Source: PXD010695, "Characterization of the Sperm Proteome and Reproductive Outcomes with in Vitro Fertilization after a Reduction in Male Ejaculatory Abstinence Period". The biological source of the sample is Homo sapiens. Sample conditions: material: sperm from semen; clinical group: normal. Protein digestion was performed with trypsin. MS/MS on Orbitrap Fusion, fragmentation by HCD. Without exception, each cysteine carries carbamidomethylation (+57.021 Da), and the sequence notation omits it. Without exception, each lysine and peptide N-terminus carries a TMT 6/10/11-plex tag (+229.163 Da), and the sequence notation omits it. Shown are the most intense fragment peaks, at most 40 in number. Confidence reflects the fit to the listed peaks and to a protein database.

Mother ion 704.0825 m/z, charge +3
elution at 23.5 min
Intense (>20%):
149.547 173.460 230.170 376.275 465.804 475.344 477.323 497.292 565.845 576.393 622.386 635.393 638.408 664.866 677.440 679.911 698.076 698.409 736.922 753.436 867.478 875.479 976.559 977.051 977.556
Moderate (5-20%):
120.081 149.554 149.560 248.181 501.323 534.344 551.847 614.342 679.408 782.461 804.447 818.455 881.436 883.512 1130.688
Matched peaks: 736.922 is b9²⁺ | 376.275 is y1 | 698.409 is p-NH3³⁺ | 565.845 is b6²⁺ | 230.170 is cleaved tag | 638.408 is y3 | 867.478 is y5 | 475.344 is y2 | 465.804 is b4²⁺ | 698.076 is p-H2O³⁺ | 622.386 is b7²⁺ | 753.436 is y4 | 679.911 is b8²⁺+i | 679.408 is b8²⁺ | 818.455 is b10²⁺ | 501.323 is b5²⁺ | 1130.688 is b6
Candidate: LKTEAELNDYVK
Assignment confidence: 99%
PTMs: only the fixed ones
Theoretical neutral mass: 2109.2290 Da
Mass error: -1.6 ppm
Share of listed intensity explained: 53%
Protein: Serine protease 58 (PRSS58, Q8IYP2)
Organism: Homo sapiens
Measured neutral mass: 2109.226 Da
Residues the ladder does not order: L1-E4
Apparently also in the isolation window: KQYDSFTFTASK, charge 3, m/z 704.07; its peaks: 534.344 is y3 | 635.393 is y4 | 782.461 is y5 | 883.512 is y6